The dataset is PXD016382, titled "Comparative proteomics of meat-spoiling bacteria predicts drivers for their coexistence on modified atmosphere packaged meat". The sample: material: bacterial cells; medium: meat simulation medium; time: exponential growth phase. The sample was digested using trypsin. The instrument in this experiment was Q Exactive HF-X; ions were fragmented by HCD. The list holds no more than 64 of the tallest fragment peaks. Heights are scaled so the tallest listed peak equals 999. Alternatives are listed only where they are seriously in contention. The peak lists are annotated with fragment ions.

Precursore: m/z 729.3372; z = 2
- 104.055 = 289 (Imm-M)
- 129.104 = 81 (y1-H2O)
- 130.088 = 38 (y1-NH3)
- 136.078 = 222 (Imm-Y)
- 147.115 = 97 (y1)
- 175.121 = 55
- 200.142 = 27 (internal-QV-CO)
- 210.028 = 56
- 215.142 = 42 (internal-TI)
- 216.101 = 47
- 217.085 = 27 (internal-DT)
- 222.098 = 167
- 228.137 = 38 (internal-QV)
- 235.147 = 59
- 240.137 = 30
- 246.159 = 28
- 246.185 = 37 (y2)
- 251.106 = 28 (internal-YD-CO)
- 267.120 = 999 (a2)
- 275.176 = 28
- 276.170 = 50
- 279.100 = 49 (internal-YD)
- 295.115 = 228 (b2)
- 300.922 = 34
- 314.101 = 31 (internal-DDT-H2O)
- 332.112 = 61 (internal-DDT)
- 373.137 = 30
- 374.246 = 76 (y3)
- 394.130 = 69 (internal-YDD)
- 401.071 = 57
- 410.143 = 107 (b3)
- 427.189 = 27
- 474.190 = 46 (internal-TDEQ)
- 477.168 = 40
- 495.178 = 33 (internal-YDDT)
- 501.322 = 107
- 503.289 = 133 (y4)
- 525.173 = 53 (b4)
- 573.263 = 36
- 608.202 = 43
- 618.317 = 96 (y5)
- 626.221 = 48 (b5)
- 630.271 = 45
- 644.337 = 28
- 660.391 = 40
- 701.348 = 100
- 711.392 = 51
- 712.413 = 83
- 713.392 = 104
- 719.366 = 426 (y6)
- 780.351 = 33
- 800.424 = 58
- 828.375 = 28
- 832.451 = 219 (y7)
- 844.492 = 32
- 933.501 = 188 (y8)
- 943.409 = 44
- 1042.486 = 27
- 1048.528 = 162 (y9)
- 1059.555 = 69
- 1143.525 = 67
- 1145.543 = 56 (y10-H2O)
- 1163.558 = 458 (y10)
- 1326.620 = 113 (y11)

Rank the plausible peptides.
MYDDTITDEQVK
Conf.: 99%